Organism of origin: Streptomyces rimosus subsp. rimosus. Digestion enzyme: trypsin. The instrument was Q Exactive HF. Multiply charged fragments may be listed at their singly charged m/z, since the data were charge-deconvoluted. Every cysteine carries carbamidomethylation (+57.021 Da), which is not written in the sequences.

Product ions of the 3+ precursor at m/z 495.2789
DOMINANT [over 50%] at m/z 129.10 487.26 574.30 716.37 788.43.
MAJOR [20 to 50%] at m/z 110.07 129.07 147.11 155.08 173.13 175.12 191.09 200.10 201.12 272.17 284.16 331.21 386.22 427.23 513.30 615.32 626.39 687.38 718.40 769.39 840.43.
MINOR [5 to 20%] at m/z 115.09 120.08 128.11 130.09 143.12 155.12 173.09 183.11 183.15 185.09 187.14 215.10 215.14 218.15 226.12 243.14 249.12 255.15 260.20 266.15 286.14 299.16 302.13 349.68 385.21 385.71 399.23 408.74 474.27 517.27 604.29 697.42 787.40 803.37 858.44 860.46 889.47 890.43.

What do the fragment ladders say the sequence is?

The precursor's neutral mass is 1482.815 Da, given m/z 495.2789 and charge 3+.

y-ion ladder, read starting at the C-terminus, from H2O plus a proton (19.018):
y1 175.12: +156.10 = R
y2 272.17: +97.05 = P
y3 386.22: +114.05 = N
y4 487.26: +101.04 = T
y5 615.32: +128.06 = Q
y6 716.37: +101.05 = T
y7 787.40: +71.03 = A
y8 858.44: +71.04 = A
MH+ - last y ion: 625.38 = a stretch that the mass alone does not identify

The b ladder begins at 1.007 (a proton) and is read from the N-terminus:
b 513.30: +512.29 = a stretch that the mass alone does not identify
b 626.39: +113.09 = L/I
b 697.42: +71.03 = A

These steps get as far as [512.29]LAATQTNPR, leaving the gaps open. L stands for leucine or isoleucine, which have the same mass.

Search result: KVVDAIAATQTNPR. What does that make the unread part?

The gap of 512.29 is KVVDA, calculated 512.296.
The peptide's calculated mass is 1482.815 Da.

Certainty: 99%
Ion assignments:
y1: 175.12
y2: 272.17
y3: 386.22
y4: 487.26
y5: 615.32
y6: 716.37
y7: 787.40
y8: 858.44
b5: 513.30
b6: 626.39
b7: 697.42
y2-17: 255.15
y5-18^2: 299.16
y6-18^2: 349.68
y7-18: 769.39
y8-18: 840.43
b3-18^2: 155.12
int(VDA): 286.14
int(VVDA): 385.21
int(VDAI): 399.23